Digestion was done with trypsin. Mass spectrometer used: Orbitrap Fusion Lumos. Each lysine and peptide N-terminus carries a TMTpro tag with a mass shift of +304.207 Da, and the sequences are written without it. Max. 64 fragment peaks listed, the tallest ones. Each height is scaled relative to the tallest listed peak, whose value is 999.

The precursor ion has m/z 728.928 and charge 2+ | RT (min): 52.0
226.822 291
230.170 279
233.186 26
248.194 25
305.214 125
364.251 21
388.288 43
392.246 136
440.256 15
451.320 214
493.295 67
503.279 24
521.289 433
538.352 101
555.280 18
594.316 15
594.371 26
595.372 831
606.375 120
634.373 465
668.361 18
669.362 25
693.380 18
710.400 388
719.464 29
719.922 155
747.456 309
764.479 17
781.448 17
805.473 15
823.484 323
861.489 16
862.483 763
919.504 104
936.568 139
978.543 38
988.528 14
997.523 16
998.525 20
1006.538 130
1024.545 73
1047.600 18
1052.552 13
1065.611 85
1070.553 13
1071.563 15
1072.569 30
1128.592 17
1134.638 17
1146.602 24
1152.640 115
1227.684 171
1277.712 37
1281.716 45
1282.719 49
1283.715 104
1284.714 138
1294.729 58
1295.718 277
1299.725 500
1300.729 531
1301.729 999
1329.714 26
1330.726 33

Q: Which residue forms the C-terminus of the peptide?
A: The residue is lysine (K).

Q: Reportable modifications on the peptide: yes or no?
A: No modification to report.

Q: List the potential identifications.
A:
1. SEIIDGSK - confident

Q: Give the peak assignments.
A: 451.320: y1 | 538.352: y2 | 595.372: y3 | 710.400: y4 | 823.484: y5 | 936.568: y6 | 1065.611: y7 | 392.246: b1 | 521.289: b2 | 634.373: b3 | 747.456: b4 | 862.483: b5 | 919.504: b6 | 1006.538: b7 | 693.380: y4-NH3 | 805.473: y5-H2O | 1047.600: y7-H2O | 503.279: b2-H2O | 988.528: b7-H2O | 364.251: a1 | 493.295: a2 | 606.375: a3 | 719.464: a4 | 978.543: a7 | 719.922: precursor-H2O^2 | 305.214: cleaved tag

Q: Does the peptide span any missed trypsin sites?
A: Missed sites: 0.

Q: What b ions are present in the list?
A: b1, b2, b3, b4, b5, b6 and b7.

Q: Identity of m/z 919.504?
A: m/z 919.504 is identified as b6, representing the first 6 residues (SEIIDG), charge 1+.